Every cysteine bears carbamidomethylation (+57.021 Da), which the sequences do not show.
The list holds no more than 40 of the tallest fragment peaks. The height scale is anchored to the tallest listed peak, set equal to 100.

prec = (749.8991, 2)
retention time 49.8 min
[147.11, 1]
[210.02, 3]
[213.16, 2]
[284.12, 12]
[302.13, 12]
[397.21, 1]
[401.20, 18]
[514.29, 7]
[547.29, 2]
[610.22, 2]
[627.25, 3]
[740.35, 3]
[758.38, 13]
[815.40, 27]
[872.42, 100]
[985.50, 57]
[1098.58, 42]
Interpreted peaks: 147.11 y1 +K, 547.29 y4 +WDV, 758.38 y6 +PN, 815.40 y7 +G, 872.42 y8 +G, 985.50 y9 +L, 1098.58 y10 +I, 302.13 b3 +DSV, 401.20 b4 +V, 514.29 b5 +I, 284.12 b3-H2O, 213.16 VI internal
First choice: DSVVILGGPNWDVK
Confidence in the match: secure
PTMs: none
Formula: C68H107N17O21
Monoisotopic mass: 1497.7827 Da
Intensity explained: 96%
Bonds covered: 8 of 13
Measured neutral mass: 1497.784 Da
Order not shown by the fragments: D1-V3, P9-N10, W11-V13

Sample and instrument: Protease used: trypsin. Analysis was carried out on Q Exactive.